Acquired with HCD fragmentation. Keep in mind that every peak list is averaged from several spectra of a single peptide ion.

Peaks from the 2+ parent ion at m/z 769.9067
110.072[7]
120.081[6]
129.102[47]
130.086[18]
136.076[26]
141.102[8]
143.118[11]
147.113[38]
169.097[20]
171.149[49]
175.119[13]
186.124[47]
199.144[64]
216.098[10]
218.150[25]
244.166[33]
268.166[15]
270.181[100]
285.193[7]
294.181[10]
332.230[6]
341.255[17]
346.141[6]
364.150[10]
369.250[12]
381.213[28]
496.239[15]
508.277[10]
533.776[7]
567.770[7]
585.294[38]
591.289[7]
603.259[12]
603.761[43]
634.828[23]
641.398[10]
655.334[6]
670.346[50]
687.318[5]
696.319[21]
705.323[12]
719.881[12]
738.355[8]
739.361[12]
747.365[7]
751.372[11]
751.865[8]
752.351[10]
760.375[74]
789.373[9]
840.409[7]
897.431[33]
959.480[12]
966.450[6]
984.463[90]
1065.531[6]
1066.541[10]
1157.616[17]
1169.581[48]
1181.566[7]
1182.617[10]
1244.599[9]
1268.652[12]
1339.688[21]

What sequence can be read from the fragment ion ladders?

With m/z 769.9067 and charge 2+, the precursor has a neutral mass of 1537.799 Da.

Beginning at water plus a proton (19.018), read the y ions from the C-terminus:
y1 147.113: +128.095 = K
y2 218.150: +71.037 = A
y3 381.213: +163.063 = Y
y4 496.239: +115.026 = D
y? 739.361: +243.122 = perhaps D + K, or R + S (order unknown)
y? 840.409: +101.048 = T
y? 897.431: +57.022 = G
y? 984.463: +87.032 = S
From the final y ion to the full peptide (MH+): 554.34 = an unassigned stretch

Stepping through the b ions from the N-terminus, beginning from a proton (1.007):
b2 199.144: +198.137 = perhaps V + V
b3 270.181: +71.037 = A
b4 369.250: +99.069 = V

Between the cleavages of b 369.250 and y 984.463, by the precursor mass: 186.10 = perhaps S + V (order unknown)

Combined: {198.137}AV{186.10}SGT{243.122}DYAK. These steps give only the mass of each gap.

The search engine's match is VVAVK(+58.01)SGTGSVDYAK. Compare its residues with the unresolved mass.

198.137: VV, 198.137 by calculation
186.10: K(+58.01), 186.100 by calculation
243.122: GSV, 243.122 by calculation
Total: 1537.799 Da calculated, 1537.799 Da from the precursor.

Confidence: firm, 99%
Peak identities: 147.11 (y_1), 218.15 (y_2), 381.21 (y_3), 496.24 (y_4), 739.36 (y_7), 840.41 (y_8), 897.43 (y_9), 984.46 (y_10), 199.14 (b_2), 270.18 (b_3), 369.25 (b_4), 129.10 (y_1-H2O), 130.09 (y_1-NH3), 966.45 (y_10-H2O), 171.15 (a_2), 341.26 (a_4), 216.10 (GTG internal), 136.08 (immonium Y)